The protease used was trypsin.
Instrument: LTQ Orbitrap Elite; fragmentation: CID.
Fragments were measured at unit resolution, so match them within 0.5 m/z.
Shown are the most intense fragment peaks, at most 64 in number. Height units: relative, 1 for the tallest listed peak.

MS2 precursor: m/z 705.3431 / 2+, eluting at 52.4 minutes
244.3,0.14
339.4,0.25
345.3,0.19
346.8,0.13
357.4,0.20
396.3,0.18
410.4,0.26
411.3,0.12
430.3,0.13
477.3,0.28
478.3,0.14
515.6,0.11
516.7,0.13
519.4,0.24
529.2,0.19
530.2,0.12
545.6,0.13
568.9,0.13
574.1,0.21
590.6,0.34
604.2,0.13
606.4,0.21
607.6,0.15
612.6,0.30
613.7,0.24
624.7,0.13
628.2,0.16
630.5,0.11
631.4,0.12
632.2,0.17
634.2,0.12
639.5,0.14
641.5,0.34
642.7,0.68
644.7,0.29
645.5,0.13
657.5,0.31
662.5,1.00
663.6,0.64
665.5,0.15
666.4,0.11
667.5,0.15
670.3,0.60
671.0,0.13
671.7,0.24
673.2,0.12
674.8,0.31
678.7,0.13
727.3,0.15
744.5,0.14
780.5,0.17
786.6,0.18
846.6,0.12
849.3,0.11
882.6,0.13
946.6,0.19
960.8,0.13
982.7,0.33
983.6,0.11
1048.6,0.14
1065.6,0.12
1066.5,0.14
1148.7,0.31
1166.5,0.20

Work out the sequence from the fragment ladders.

The precursor appears at m/z 705.3431 with charge 2+; its neutral mass is 1408.672 Da.

The y ions, taken from the C-terminus, build up from water plus a proton (19.018):
y2 244.3: +225.3 = a mass that would fit K/Q + P
y3 345.3: +101.0 = T
y5 519.4: +174.1 = a mass that would fit A + C, or S + S
y6 606.4: +87.0 = S
y8 780.5: +174.1 = a mass that would fit A + C, or S + S
y10 982.7: +202.2 = a mass that would fit A + M, or C + V, or D + S, or T + T
From the last y ion up to MH+: 427.0 = an unresolved gap

b series, read from the N-terminus, beginning at a proton (1.007):
b(n) 357.4: +356.4 = an unresolved gap
b(n) 529.2: +171.8 = a mass that would fit A + T, or D + G
b(n) 630.5: +101.3 = T
b(n) 1065.6: +435.1 = an unresolved gap
b(n) 1166.5: +100.9 = T
End of the b ladder to MH+ - H2O: 225.2 = a mass that would fit K/Q + P

Joining the ladders at b 357.4 and y 982.7: 70.6 = A
Joining the ladders at b 529.2 and y 982.7: 101.2 = T

These steps get as far as [356.4]ATT[174.1]S[174.1]T[225.3], leaving the gaps open.

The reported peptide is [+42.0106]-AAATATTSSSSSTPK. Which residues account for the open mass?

Gap 356.4 -> [+42.0106]-AAAT (356.170)
Gap 174.1 -> SS (174.064)
Gap 174.1 -> SS (174.064)
Gap 225.3 -> PK (225.148)
Whole peptide: calculated 1408.668 Da, measured 1408.672.

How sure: firm
Peak assignments: y_2 244.3, y_3 345.3, b_4 357.4, b_5-H2O 410.4, y_5 519.4, b_6 529.2, y_6 606.4, b_7 630.5, y_8 780.5, y_10 982.7, y_10 M+1 983.6, b_12 1065.6, b_13 1166.5